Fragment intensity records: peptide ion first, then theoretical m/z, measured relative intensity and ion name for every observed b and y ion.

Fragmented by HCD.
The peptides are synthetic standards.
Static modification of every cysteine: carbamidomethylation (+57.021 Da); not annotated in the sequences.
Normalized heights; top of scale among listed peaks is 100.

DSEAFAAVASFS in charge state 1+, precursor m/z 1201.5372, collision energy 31
[253.118, 8] y2
[332.109, 12] b3
[403.146, 54] b4
[550.214, 31] b5
[621.251, 73] b6
[692.289, 100] b7
[791.357, 39] b8

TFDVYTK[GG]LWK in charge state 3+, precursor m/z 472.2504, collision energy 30
[147.113, 63] y1
[249.123, 51] b2
[333.192, 100] y2
[344.711, 3] y4 2+
[364.150, 98] b3
[395.235, 9] y5 2+
[446.276, 58] y3
[463.219, 27] b4
[476.766, 36] y6 2+
[526.300, 6] y7 2+
[583.814, 4] y8 2+
[626.282, 10] b5
[657.348, 6] y9 2+
[688.414, 69] y4
[789.462, 88] y5
[952.525, 96] y6
[1051.594, 9] y7
[1166.620, 6] y8

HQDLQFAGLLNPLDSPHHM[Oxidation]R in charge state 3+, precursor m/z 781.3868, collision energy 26
[266.125, 7] b2
[390.682, 7] y6 2+
[449.214, 7] b8 2+
[505.756, 11] b9 2+
[553.264, 19] y9 2+
[610.285, 11] y10 2+
[666.828, 7] y11 2+
[693.325, 7] y5
[769.363, 7] b6
[780.357, 7] y6
[781.902, 100] b14 2+
[840.400, 4] b7
[895.384, 11] y7
[897.421, 15] b8
[1010.505, 15] b9
[1039.018, 11] y18 2+
[1103.047, 7] y19 2+
[1105.521, 19] y9
[1123.589, 7] b10
[1219.564, 4] y10
[1237.632, 11] b11

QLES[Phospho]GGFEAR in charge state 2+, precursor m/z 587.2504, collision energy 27
[175.119, 57] y1
[242.150, 41] b2
[246.156, 100] y2
[371.193, 14] b3
[375.199, 60] y3
[466.679, 7] y8 2+
[522.267, 45] y4
[579.289, 75] y5
[636.310, 62] y6
[803.308, 54] y7
[932.351, 14] y8
[1045.435, 45] y9